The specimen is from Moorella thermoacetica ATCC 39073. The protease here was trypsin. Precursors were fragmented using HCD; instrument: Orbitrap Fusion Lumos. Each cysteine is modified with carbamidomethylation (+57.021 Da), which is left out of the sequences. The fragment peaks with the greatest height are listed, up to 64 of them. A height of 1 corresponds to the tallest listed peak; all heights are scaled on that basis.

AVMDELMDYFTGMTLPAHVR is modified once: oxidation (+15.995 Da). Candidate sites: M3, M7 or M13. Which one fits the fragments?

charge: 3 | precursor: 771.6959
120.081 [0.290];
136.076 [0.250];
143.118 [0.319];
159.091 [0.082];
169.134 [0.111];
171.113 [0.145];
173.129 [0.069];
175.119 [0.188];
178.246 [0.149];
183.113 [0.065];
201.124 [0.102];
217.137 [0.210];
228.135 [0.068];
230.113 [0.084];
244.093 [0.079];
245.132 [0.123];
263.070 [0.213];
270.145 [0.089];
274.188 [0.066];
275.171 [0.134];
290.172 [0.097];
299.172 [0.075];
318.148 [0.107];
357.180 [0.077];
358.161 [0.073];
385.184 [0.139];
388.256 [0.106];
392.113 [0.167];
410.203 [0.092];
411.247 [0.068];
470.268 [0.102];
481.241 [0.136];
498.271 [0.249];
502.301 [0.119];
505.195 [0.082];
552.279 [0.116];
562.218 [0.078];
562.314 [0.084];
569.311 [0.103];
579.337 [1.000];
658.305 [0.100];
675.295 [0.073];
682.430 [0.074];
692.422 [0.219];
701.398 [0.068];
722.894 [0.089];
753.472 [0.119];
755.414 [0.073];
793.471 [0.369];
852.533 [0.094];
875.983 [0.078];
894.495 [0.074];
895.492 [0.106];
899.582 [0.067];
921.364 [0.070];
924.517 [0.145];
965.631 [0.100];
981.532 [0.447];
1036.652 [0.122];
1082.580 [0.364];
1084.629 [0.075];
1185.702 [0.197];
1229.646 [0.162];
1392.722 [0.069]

b3 at 318.148 and b5 at 562.218 can be matched with the modification on M3, but not with it on M7. Judged by y9 at 981.532, y10 at 1082.580 and y11 at 1229.646, the fit is to M3 and not to M13. The site is M3: AVM[+15.9949]DELMDYFTGMTLPAHVR.

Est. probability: 0.98
Annotated peaks:
* 175.12 = y1
* 274.19 = y2
* 411.25 = y3
* 579.34 = y5
* 290.17 = y5^2
* 692.42 = y6
* 793.47 = y7
* 924.52 = y8
* 981.53 = y9
* 1082.58 = y10
* 1229.65 = y11
* 1392.72 = y12
* 171.11 = b2
* 318.15 = b3
* 562.22 = b5
* 921.36 = b8
* 562.31 = y5-NH3
* 143.12 = a2
* 217.14 = LM-CO internal
* 245.13 = LM internal
* 263.07 = M[+15.9949]D internal
* 358.16 = DEL internal
* 392.11 = M[+15.9949]DE internal
* 505.20 = M[+15.9949]DEL internal
* 120.08 = immonium F
* 136.08 = immonium Y